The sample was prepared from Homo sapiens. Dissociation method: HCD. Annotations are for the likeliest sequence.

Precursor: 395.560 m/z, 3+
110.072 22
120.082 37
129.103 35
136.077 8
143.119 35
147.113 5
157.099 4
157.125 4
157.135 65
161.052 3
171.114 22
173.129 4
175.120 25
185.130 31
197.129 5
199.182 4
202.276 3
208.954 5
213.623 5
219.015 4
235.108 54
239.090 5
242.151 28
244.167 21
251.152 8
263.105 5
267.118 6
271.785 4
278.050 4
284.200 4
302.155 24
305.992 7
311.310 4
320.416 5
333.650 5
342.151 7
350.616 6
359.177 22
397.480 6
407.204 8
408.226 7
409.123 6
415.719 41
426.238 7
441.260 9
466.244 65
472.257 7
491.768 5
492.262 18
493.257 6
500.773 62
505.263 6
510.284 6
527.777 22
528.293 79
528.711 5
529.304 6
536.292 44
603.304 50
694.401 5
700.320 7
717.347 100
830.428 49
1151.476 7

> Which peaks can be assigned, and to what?
- 175.120: y1
- 466.244: y4
- 603.304: y5
- 302.155: y5++
- 717.347: y6
- 359.177: y6++
- 830.428: y7
- 415.719: y7++
- 500.773: y9++
- 536.292: y10++
- 185.130: b2
- 242.151: b3
- 700.320: y6-NH3
- 407.204: y7-NH3++
- 492.262: y9-NH3++
- 527.777: y10-NH3++
- 157.135: a2
- 143.119: internal-GI-CO
- 171.114: internal-GI
- 235.108: internal-YA
- 284.200: internal-GII
- 110.072: H immonium
- 136.077: Y immonium

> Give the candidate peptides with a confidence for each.
- LAGIINHGYAR, probability 99%

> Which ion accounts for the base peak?
That's y6 at m/z 717.347, in other words the last 6 residues (NHGYAR), charge 1+.

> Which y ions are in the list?
y1, y4, y5, y6, y7, y9 and y10.

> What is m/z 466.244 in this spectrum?
The ion observed at m/z 466.244 is y4. It represents the last 4 residues (GYAR), charge 1+.